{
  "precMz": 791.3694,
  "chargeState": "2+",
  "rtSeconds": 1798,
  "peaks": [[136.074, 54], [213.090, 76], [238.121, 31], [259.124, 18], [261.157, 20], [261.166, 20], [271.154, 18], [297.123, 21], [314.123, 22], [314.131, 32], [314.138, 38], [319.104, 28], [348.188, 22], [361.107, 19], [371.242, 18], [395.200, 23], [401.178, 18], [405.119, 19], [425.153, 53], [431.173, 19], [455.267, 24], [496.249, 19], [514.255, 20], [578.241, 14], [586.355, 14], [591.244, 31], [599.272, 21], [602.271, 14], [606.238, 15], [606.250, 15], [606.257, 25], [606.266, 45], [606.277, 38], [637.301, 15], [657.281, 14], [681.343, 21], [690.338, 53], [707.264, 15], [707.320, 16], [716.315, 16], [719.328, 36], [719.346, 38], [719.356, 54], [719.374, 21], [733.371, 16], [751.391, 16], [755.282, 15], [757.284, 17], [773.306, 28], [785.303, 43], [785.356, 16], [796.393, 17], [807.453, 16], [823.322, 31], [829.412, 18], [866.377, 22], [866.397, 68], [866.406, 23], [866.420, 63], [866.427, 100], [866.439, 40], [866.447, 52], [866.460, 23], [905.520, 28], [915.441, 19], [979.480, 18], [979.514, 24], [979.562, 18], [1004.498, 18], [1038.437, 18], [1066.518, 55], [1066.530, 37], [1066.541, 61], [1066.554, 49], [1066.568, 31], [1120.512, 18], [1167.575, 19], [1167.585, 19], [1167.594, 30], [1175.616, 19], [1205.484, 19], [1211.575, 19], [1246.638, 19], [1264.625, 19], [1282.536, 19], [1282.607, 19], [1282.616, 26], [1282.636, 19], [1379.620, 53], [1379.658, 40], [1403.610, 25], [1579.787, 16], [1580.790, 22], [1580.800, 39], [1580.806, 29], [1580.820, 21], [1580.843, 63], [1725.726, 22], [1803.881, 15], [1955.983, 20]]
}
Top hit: SDPDTSLFINVCRD, strong
Modified residues: none
Calculated mass: 1580.7141 Da
Backbone bonds with an ion: 8 of 13
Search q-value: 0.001
Protein's organism: Homo sapiens
Order taken from the database: S1-D2, N10-D14
Fragment assignments: 606.27 is y5; 681.34 is y12-H2O(2+); 690.34 is y12(2+); 716.32 is b7; 719.35 is y6; 866.42 is y7; 979.51 is y8; 1066.53 is y9; 1167.59 is y10; 1264.63 is y11-H2O; 1282.61 is y11; 1379.66 is y12

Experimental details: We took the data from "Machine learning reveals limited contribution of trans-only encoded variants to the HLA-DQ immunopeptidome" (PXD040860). The biological material was derived from Homo sapiens. Recorded for this sample: run type: fraction series; strain: IHW09075; material: HLA-homozygous B lymphoblastoid cells; medium: RPMI with 15% fetal bovine serum and sodium pyruvate; extract: HLA-DQ-bound peptides (SPVL3 antibody affinity eluate); fraction: RP-HPLC fraction 23. The experiment did not involve protease digestion of the sample. Instrument for these spectra: TripleTOF 5600.